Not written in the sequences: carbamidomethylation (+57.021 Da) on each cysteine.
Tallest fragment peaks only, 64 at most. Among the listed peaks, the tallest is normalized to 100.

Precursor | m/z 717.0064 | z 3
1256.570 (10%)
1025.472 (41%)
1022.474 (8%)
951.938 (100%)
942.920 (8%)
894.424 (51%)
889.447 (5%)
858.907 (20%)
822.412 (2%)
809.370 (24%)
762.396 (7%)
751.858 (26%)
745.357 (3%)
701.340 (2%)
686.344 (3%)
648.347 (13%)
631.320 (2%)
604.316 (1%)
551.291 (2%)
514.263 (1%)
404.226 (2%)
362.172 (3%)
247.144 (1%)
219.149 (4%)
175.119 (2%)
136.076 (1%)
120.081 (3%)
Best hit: VFDAVDMTLLEMNPFTQR plus a sodium ion in place of a proton (+21.982 Da), site not determined 0.90
Source protein: ATP citrate synthase (PPAR00522_LOCUS18302, A0A6U0YAY1)
Residues: 198-215
Interpreted peaks: 951.938 -> y16^2; 894.424 -> y15^2; 1025.472 -> y17^2; 751.858 -> y12^2; 809.370 -> y13^2; 858.907 -> y14^2; 648.347 -> y5; 762.396 -> y6; 219.149 -> a2; 120.081 -> imm. F; 362.172 -> b3; 745.357 -> y6-17; 686.344 -> y11^2; 631.320 -> y5-17; 404.226 -> y3; 551.291 -> y4; 175.119 -> y1; 247.144 -> b2; 514.263 -> b5-18

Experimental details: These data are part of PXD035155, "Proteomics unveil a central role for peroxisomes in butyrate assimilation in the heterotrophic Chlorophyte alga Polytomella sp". This one is from Polytomella sp. SAG 198.80. Experimental condition: strain: SAG 198.80; material: cells; medium: HBP medium with butyrate (1 gC/L); time: exponential growth phase. Proteins were subjected to digestion with trypsin. The mass spectrometer was Q Exactive HF.